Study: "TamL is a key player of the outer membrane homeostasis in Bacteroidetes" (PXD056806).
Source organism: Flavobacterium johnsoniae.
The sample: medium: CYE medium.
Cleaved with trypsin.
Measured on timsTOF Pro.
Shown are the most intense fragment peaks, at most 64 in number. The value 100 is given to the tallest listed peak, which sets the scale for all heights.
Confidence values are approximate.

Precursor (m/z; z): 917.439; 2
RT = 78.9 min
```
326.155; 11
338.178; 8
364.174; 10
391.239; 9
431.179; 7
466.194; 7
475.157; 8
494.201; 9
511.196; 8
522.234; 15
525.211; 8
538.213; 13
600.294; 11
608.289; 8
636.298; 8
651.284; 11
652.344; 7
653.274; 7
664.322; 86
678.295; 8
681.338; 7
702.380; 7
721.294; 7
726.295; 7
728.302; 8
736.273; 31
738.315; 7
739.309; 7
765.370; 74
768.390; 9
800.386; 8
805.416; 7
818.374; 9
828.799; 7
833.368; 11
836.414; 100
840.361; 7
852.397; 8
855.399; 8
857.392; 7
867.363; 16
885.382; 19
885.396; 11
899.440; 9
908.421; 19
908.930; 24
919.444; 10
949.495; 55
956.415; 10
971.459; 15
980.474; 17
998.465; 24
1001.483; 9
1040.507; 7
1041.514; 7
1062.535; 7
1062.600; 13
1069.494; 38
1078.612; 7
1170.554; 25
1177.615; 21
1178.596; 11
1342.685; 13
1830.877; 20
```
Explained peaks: [(664.32, "y5"), (765.37, "y6"), (836.41, "y7"), (949.50, "y8"), (1177.62, "y10"), (800.39, "y13 2+"), (494.20, "b4"), (885.38, "b7"), (998.47, "b8"), (1069.49, "b9"), (1170.55, "b10"), (867.36, "b7-H2O"), (857.39, "a7"), (1041.51, "a9"), (908.42, "precursor-H2O 2+"), (908.93, "precursor-NH3 2+")]
Suggested sequence: FSQMYDLLATPNMFR (prob. 99%)
Mods: none | Bond coverage: 7 of 14 | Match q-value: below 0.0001 | Residues the ladder does not order: F1-S2, Q3-M4, D6-L7, P11-R15